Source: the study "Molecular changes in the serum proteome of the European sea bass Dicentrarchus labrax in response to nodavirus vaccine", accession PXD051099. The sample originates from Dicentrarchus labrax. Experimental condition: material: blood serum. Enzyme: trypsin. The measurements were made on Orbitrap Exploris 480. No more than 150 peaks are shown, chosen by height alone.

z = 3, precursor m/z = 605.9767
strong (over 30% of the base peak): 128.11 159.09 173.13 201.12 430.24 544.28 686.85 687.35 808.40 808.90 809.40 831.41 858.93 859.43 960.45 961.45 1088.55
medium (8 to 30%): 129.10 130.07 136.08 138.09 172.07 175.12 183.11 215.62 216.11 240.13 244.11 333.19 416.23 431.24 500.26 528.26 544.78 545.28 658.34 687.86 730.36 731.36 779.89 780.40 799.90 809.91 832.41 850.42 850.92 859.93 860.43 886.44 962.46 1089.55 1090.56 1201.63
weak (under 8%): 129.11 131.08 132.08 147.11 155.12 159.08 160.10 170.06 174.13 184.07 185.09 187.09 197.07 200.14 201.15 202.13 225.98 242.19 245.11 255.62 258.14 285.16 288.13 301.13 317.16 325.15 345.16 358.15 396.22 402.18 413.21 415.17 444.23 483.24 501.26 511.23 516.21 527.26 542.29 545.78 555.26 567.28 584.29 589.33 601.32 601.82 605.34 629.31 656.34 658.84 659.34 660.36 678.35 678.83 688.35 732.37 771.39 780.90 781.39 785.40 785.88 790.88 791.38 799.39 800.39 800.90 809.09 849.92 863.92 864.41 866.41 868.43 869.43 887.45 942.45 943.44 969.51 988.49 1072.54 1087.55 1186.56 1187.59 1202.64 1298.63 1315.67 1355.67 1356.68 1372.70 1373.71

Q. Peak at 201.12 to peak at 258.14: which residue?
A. Observed difference: 57.02. Matching residue: glycine (G). Residue mass: 57.02.

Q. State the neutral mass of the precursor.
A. The expression (m/z − 1.00728) × 3 evaluates to 1814.908 Da.

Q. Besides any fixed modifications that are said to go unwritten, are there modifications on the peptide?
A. No.

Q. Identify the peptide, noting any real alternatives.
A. VTGWGNLKETWNPSAR (prob. 99%)

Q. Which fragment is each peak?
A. 131.08 [int(TG-CO)]; 159.08 [int(TG)]; 159.09 [imm W]; 160.10 [imm W 13C]; 172.07 [int(GN)]; 173.13 [a2]; 174.13 [a2 13C]; 175.12 [y1]; 183.11 [b2-H2O]; 185.09 [int(PS)]; 201.12 [b2]; 202.13 [b2 13C]; 215.62 [y4(2+)]; 216.11 [int(GW-CO)]; 240.13 [b3-H2O]; 242.19 [int(LK)]; 244.11 [int(GW)]; 245.11 [int(GW) 13C]; 258.14 [b3]; 285.16 [int(GNL)]; 288.13 [int(TW)]; 301.13 [int(WN)]; 333.19 [y3]; 345.16 [int(TGW)]; 358.15 [int(WGN)]; 402.18 [int(TWN)]; 415.17 [int(GWGN)]; 416.23 [a4]; 430.24 [y4]; 431.24 [y4 13C]; 444.23 [b4]; 483.24 [b5-H2O]; 527.26 [y5-NH3]; 544.28 [y5]; 544.78 [y9(2+)]; 545.28 [y9(2+) 13C]; 601.32 [y10(2+)]; 601.82 [y10(2+) 13C]; 658.34 [y11(2+)]; 658.84 [y11(2+) 13C]; 686.85 [y12(2+)]; 687.35 [y12(2+) 13C]; 687.86 [y12(2+) 13C2]; 730.36 [y6]; 731.36 [y6 13C]; 732.37 [y6 13C2]; 779.89 [y13(2+)]; 780.40 [y13(2+) 13C]; 780.90 [y13(2+) 13C2]; 781.39 [y13(2+) 13C3]; 785.88 [b14(2+)]; 799.39 [y14-H2O(2+)]; 808.40 [y14(2+)]; 808.90 [y14(2+) 13C]; 809.40 [y14(2+) 13C2]; 809.91 [y14(2+) 13C3]; 831.41 [y7]; 832.41 [y7 13C]; 849.92 [y15-H2O(2+)]; 850.42 [y15-H2O(2+) 13C]; 858.93 [y15(2+)]; 859.43 [y15(2+) 13C]; 859.93 [y15(2+) 13C2]; 860.43 [y15(2+) 13C3]; 942.45 [y8-H2O]; 943.44 [y8-H2O 13C]; 960.45 [y8]; 961.45 [y8 13C]; 962.46 [y8 13C2]; 1088.55 [y9]; 1089.55 [y9 13C]; 1201.63 [y10]; 1202.64 [y10 13C]; 1315.67 [y11]; 1355.67 [y12-NH3]; 1356.68 [y12-NH3 13C]; 1372.70 [y12]; 1373.71 [y12 13C]